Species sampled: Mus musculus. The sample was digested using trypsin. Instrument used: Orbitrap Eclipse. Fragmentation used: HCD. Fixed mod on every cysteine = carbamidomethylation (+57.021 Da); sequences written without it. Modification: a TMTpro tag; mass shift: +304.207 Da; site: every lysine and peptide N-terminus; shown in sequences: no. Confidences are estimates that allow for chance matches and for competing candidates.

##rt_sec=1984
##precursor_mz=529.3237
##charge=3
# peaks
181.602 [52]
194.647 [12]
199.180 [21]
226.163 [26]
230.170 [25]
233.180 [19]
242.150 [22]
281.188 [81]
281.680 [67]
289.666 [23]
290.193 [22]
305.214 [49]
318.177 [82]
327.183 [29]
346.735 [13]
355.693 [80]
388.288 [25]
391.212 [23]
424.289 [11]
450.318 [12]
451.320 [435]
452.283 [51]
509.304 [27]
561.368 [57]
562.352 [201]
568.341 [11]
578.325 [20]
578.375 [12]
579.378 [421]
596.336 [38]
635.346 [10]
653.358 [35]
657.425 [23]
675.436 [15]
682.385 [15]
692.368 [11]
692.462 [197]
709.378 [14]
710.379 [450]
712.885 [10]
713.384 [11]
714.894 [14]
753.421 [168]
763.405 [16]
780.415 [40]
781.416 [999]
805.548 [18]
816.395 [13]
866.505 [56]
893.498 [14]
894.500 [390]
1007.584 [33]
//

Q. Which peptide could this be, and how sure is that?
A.
1. FGSGGALLQK	near certain, 99%

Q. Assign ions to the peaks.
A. 451.32 y1; 226.16 y1^2; 579.38 y2; 290.19 y2^2; 692.46 y3; 346.74 y3^2; 805.55 y4; 452.28 b1; 509.30 b2; 596.34 b3; 653.36 b4; 710.38 b5; 781.42 b6; 894.50 b7; 1007.58 b8; 561.37 y2-18; 562.35 y2-17; 281.68 y2-17^2; 675.44 y3-17; 578.33 b3-18; 635.35 b4-18; 692.37 b5-18; 763.41 b6-18; 424.29 a1; 568.34 a3; 682.39 a5; 753.42 a6; 866.51 a7; 242.15 int(LQ); 305.21 cleaved tag

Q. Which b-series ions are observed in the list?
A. b1, b2, b3, b4, b5, b6, b7 and b8.

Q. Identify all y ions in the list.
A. y1, y2, y3 and y4.